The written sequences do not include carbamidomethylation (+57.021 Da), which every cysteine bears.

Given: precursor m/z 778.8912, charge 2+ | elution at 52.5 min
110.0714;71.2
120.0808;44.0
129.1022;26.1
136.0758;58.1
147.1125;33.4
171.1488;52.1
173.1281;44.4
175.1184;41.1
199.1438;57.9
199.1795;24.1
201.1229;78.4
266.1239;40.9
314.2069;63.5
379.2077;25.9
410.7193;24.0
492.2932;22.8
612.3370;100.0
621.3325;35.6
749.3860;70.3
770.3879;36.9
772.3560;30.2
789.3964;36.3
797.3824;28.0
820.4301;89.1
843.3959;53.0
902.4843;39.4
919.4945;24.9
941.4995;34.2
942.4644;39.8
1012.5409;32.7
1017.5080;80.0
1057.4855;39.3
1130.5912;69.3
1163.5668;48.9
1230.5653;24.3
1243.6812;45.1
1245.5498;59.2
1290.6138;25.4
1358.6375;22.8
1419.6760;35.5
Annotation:
y1	175.1184
y6	772.3560
y7	843.3959
y8	942.4644
y9	1057.4855
y11	1245.5498
y12	1358.6375
b2	199.1438
a2	171.1488
immonium F	120.0808
immonium Y	136.0758
Interpretation: VVIGMDVAASEFYR
Posterior probability: 0.99
Mods: none
Backbone bonds with an ion: 7 of 13
Neutral mass: 1555.768 Da
Order not shown by the fragments: G4-M5, A9-Y13

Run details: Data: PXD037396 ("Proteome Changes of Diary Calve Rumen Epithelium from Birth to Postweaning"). The sample originates from Bos taurus. Recorded for this sample: strain: Holstein; material: rumen epithelium. Digestion protease: trypsin. The instrument in this experiment was Q Exactive HF; ions were fragmented by HCD.